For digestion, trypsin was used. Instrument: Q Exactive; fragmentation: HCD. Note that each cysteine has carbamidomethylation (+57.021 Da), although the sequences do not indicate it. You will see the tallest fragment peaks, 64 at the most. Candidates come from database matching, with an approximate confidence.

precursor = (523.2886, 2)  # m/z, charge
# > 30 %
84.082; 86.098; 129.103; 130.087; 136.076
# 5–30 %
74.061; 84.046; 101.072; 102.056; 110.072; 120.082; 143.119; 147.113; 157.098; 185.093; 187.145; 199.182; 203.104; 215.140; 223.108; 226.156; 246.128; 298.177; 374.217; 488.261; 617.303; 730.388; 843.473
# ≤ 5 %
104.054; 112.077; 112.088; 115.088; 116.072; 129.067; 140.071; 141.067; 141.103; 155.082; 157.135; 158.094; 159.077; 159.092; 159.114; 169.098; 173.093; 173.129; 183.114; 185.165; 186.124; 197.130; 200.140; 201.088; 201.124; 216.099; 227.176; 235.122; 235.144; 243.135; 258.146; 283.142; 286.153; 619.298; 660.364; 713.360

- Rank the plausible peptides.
  TTLLENAQR, 0.99

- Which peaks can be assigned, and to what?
  74.061  a1
84.046  Imm-E-H2O
86.098  Imm-L/I
101.072  Imm-Q
102.056  Imm-E
112.088  Imm-R-NH3
158.094  y1-NH3
185.093  b2-H2O
203.104  b2
286.153  y2-NH3
298.177  b3-H2O
374.217  y3
488.261  y4
617.303  y5
713.360  y6-NH3
730.388  y6
843.473  y7